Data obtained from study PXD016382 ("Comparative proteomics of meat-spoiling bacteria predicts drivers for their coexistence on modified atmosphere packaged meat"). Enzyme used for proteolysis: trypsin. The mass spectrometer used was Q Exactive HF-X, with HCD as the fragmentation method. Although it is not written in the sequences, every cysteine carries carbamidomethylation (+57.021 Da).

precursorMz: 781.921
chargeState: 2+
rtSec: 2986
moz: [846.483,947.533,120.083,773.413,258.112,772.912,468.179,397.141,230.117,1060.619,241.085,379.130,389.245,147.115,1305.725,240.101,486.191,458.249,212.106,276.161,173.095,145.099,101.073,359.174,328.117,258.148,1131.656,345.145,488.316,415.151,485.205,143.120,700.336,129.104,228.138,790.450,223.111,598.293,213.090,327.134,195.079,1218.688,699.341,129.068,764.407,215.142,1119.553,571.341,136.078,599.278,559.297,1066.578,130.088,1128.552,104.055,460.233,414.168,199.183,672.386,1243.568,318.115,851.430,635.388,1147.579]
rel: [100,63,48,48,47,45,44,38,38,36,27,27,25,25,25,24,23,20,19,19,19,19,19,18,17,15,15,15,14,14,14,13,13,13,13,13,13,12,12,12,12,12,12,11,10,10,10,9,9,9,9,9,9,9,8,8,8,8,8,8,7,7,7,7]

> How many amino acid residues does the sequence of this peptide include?
It has 14 residues.

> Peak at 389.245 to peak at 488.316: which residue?
That is a gap of 99.071, so it matches valine (V) (residue mass 99.068).

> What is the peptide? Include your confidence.
1. QESSALTPNFVIEK (prob. 99%)

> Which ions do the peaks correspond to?
| m/z | ion |
|---|---|
| 147.12 | y1 +K |
| 276.16 | y2 +E |
| 389.25 | y3 +I |
| 488.32 | y4 +V |
| 635.39 | y5 +F |
| 846.48 | y7 +PN |
| 947.53 | y8 +T |
| 1060.62 | y9 +L |
| 1131.66 | y10 +A |
| 1218.69 | y11 +S |
| 1305.73 | y12 +S |
| 258.11 | b2 +QE |
| 345.15 | b3 +S |
| 129.10 | y1-H2O |
| 130.09 | y1-NH3 |
| 258.15 | y2-H2O |
| 240.10 | b2-H2O |
| 241.09 | b2-NH3 |
| 327.13 | b3-H2O |
| 328.12 | b3-NH3 |
| 414.17 | b4-H2O |
| 415.15 | b4-NH3 |
| 485.21 | b5-H2O |
| 486.19 | b5-NH3 |
| 598.29 | b6-H2O |
| 599.28 | b6-NH3 |
| 699.34 | b7-H2O |
| 101.07 | a1 |
| 230.12 | a2 |
| 772.91 | precursor-H2O(2+) |
| 212.11 | internal PN |
| 215.14 | internal LT |
| 359.17 | internal PNF |
| 458.25 | internal PNFV |
| 120.08 | immonium F |
| 773.41 | precursor-H2O(2+) 13C |